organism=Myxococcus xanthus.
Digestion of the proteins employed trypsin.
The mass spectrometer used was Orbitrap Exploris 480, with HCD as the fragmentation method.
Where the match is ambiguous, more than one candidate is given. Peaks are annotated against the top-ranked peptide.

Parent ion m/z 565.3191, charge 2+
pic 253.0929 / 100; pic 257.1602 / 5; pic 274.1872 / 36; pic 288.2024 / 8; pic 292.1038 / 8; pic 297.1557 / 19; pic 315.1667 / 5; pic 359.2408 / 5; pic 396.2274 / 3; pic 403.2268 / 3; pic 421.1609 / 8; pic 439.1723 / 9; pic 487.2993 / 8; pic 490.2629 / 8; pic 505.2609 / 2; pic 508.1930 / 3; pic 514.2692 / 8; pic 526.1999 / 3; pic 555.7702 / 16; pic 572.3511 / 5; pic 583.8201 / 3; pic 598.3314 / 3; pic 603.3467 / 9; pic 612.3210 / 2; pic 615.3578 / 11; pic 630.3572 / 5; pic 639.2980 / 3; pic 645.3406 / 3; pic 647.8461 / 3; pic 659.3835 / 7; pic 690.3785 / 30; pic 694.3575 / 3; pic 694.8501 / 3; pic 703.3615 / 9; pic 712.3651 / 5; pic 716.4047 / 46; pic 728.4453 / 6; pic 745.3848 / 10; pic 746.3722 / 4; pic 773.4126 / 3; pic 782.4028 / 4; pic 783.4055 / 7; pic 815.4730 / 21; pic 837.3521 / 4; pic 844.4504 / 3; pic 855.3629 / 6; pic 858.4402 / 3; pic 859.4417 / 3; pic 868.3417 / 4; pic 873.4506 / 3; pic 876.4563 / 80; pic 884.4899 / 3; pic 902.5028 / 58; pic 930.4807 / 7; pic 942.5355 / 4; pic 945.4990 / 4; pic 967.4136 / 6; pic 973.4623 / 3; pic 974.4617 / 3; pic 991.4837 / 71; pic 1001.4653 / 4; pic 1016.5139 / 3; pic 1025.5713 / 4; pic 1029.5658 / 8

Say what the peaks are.
y(2) = 274.1872; y(5) = 572.3511; y(6) = 659.3835; y(7) = 716.4047; y(8) = 815.4730; y(9) = 902.5028; b(3) = 315.1667; y(2)-NH3 = 257.1602; y(9)-H2O = 884.4899; b(3)-H2O = 297.1557; b(4)-H2O = 396.2274

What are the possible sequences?
NLSVGSGLQVR, probability 0.99